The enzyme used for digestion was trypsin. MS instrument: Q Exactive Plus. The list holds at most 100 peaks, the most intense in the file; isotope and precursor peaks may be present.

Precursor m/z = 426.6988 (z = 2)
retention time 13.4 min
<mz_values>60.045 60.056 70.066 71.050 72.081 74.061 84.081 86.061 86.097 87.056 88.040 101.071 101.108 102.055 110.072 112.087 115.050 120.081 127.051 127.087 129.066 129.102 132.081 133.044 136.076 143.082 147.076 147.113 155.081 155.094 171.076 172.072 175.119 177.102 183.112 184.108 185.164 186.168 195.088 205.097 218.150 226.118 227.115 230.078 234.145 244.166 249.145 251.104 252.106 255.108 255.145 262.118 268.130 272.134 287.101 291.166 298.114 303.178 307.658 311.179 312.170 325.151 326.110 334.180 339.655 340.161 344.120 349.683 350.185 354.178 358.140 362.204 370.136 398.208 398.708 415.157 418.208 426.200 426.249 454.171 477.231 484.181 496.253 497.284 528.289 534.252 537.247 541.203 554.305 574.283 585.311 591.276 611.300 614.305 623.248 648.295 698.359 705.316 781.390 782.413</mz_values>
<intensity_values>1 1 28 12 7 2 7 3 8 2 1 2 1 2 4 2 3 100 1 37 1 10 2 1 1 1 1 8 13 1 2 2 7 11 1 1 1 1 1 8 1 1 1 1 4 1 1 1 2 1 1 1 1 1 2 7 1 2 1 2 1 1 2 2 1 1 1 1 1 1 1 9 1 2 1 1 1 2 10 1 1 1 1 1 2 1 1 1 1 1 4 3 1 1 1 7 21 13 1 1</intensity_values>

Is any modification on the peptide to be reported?
No, nothing to report.

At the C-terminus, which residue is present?
Lysine, i.e. K.

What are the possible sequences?
FGGGGDAGSK (prob. 90%)

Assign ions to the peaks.
60.05 is imm(S); 84.08 is imm(K-NH3); 87.06 is GG-CO internal; 88.04 is imm(D); 101.07 is AG-CO internal; 101.11 is imm(K); 115.05 is GG internal; 120.08 is imm(F); 129.07 is AG internal; 129.10 is y1-H2O; 147.11 is y1; 172.07 is GGG internal; 177.10 is a2; 205.10 is b2; 230.08 is GGD internal; 234.15 is y2; 262.12 is b3; 287.10 is GGGD internal; 291.17 is y3; 362.20 is y4; 477.23 is y5; 534.25 is y6; 591.28 is y7; 648.30 is y8; 705.32 is y9

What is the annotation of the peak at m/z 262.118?
It is b3 at m/z 262.118: the first 3 residues (FGG), charge 1+.